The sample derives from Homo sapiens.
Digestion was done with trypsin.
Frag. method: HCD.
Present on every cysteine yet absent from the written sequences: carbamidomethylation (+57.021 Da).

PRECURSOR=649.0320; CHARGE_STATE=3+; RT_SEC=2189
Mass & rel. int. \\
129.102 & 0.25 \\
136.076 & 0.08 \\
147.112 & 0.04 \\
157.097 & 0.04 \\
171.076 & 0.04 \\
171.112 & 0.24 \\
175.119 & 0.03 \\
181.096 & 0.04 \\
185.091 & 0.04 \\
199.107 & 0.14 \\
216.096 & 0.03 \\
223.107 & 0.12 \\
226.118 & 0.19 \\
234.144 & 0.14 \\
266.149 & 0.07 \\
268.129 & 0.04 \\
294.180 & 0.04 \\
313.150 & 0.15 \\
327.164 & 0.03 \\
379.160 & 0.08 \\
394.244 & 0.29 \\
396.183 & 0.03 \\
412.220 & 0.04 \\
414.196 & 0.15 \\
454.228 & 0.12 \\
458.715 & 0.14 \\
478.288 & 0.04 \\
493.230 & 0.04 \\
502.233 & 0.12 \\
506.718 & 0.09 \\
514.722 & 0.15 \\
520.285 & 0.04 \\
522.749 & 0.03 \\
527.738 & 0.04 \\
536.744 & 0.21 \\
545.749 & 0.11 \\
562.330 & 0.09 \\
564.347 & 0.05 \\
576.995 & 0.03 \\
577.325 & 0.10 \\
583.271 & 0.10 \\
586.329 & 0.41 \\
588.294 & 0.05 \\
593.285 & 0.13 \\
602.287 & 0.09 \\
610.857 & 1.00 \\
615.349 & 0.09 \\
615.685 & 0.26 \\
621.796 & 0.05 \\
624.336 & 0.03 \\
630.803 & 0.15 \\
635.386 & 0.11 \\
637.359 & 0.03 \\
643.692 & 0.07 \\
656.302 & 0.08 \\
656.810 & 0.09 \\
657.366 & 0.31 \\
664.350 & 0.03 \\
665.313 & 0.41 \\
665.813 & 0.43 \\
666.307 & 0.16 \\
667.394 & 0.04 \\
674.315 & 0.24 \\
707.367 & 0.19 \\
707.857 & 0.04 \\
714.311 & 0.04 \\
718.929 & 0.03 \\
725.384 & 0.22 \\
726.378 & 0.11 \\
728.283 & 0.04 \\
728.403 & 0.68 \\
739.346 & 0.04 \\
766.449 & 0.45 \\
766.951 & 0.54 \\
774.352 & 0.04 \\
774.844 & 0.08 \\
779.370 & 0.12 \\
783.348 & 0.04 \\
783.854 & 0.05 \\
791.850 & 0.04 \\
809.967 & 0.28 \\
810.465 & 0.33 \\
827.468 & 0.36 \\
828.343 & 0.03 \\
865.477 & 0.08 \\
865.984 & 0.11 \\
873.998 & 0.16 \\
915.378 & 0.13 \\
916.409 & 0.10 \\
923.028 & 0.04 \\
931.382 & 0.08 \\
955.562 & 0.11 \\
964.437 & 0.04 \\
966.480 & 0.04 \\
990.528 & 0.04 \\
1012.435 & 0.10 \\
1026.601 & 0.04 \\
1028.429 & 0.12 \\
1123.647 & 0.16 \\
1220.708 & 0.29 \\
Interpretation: TPQSPTLPPAKVAAPNLSR
Estimated confidence: secure
Other possibilities: none
PTMs: none; Molecular formula: C86H145N25O26; Monoisotopic mass: 1944.0793 Da; Explained intensity: 57%; Bond coverage: 14 of 18; Protein: Coxsackievirus and adenovirus receptor (CXADR, P78310); Protein positions: 329-347; Species: Homo sapiens; Precursor neutral mass: 1944.074 Da
Labelled peaks: y1+ = 175.12, y5+ = 586.33, y6+ = 657.37, y7+ = 728.40, y8+ = 827.47, y9+ = 955.56, y9++ = 478.29, y10+ = 1026.60, y11+ = 1123.65, y11++ = 562.33, y12+ = 1220.71, y12++ = 610.86, y13++ = 667.39, y15++ = 766.45, y16++ = 809.97, y17++ = 874.00, y18+++ = 615.35, b2+ = 199.11, b3+ = 327.16, b4+ = 414.20, b7+ = 725.38, b10+ = 990.53, y17-NH3++ = 865.48, b2-H2O+ = 181.10, b4-H2O+ = 396.18, b7-H2O+ = 707.37, a2+ = 171.11, SP-CO internal = 157.10, SP internal = 185.09, QS internal = 216.10, PQ internal = 226.12, PPA internal = 266.15, PQS internal = 313.15, PPAK internal = 394.24, PNLS internal = 412.22, PPAKVA internal = 564.35, PQSPTL internal = 624.34, y15++ isotope = 766.95, y16++ isotope = 810.47, y17-NH3++ isotope = 865.98